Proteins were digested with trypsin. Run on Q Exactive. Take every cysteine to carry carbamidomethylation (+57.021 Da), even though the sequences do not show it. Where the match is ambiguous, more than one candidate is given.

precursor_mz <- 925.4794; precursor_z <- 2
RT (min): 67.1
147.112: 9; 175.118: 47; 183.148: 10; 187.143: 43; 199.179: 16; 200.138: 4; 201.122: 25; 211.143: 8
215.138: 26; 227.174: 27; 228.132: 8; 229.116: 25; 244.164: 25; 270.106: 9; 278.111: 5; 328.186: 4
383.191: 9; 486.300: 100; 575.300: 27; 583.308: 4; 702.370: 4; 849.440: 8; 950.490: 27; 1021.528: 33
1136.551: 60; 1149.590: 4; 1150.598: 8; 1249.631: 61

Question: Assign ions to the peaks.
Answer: 175.118 = y1, 486.300 = y4, 702.370 = y6, 849.440 = y7, 950.490 = y8, 1021.528 = y9, 1136.551 = y10, 215.138 = b2, 1249.631 = b12, 383.191 = b4-H2O, 583.308 = b6-H2O, 187.143 = a2, 244.164 = a3, 183.148 = internal-PL-CO, 201.122 = internal-TV, 211.143 = internal-PL, 229.116 = internal-LD, 328.186 = internal-VLD

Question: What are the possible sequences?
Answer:
1. TIGETVLDATFTDPLTR [0.99]